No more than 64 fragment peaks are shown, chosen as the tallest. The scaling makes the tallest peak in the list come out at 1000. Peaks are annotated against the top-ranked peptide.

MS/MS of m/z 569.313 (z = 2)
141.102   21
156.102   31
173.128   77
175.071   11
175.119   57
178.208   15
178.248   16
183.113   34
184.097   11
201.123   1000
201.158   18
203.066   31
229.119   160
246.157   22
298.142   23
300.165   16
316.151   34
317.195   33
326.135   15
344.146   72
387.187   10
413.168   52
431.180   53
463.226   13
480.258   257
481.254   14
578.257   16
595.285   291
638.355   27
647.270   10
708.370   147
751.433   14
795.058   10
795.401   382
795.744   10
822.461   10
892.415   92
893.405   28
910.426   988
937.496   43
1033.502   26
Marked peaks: a2+ 173.13, b2-H2O+ 183.11, b2+ 201.12, b3-H2O+ 298.14, b3+ 316.15, b4+ 387.19, y5+ 638.36, y6+ 751.43, y7+ 822.46, y8+ 937.50
Candidates:
1. SIDAITYQVK [65%]

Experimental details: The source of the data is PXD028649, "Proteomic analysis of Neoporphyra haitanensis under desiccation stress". Sample organism: Pyropia haitanensis. Conditions of this sample: material: thalli; treatment: hydrated (control). Digestion protease: trypsin. For these measurements the instrument was Orbitrap Fusion Lumos and fragmentation was done by HCD.